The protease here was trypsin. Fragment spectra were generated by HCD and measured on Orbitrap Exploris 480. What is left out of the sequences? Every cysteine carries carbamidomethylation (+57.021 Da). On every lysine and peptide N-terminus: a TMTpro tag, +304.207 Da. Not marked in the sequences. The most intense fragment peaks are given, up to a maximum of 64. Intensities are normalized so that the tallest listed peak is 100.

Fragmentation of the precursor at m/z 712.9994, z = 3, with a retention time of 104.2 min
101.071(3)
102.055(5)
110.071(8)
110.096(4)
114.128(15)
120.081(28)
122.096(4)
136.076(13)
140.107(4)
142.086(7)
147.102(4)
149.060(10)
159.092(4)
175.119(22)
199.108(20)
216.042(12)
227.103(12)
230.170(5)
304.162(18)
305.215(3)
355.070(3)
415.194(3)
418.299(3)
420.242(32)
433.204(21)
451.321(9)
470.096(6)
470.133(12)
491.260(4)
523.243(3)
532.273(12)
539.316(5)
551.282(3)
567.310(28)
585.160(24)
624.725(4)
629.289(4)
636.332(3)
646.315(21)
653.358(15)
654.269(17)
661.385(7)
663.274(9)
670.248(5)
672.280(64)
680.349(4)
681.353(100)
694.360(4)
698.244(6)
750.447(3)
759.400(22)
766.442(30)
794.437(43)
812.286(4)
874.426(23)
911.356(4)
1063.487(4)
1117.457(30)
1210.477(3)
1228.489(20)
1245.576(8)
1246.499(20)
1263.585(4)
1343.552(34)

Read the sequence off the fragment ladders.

The precursor at m/z 712.9994 with charge 3+ has a neutral mass of 2135.976 Da.

The y ladder begins at 19.018 (water plus a proton) and is read from the C-terminus:
y1 175.119: +156.101 = R
y2 304.162: +129.043 = E
y3 433.204: +129.042 = E
y4 532.273: +99.069 = V
y5 646.315: +114.042 = N
y6 759.400: +113.085 = L/I
y7 874.426: +115.026 = D
y8 1117.457: +243.031 = Y(+79.97)
y9 1246.499: +129.042 = E
y10 1343.552: +97.053 = P
From the final y ion to the whole peptide (MH+): 793.43 = a gap, not read here

Reading the b ions from the N-terminus, with a proton (1.007) as the start:
b1 420.242: +419.235 = D with the terminal +304.21
b2 567.310: +147.068 = F
b3 681.353: +114.043 = N
b4 794.437: +113.084 = L/I

The match is DFNLPEY(ph)DLNVEER (calculated mass 2135.974 Da). These steps cannot tell L from I.

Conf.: almost certain, 99%
What each peak is: 681.353: b3, 672.280: y10^2, 794.437: b4, 1343.552: y10, 420.242: b1, 1117.457: y8, 766.442: a4, 567.310: b2, 120.081: imm(F), 585.160: int. PEY(ph)D, 874.426: y7, 175.119: y1, 759.400: y6, 433.204: y3, 646.315: y5, 1228.489: y9-H2O, 199.108: int. PE-CO, 1246.499: y9, 304.162: y2, 653.358: a3, 136.076: imm(Y), 227.103: int. PE, 216.042: imm(Y(ph)), 470.133: int. PEY(ph), 532.273: y4, 663.274: y10-H2O^2, 698.244: int. PEY(ph)DL, 539.316: a2, 102.055: imm(E), 629.289: y5-NH3, 812.286: int. PEY(ph)DLN, 415.194: y3-H2O, 305.215: tag ion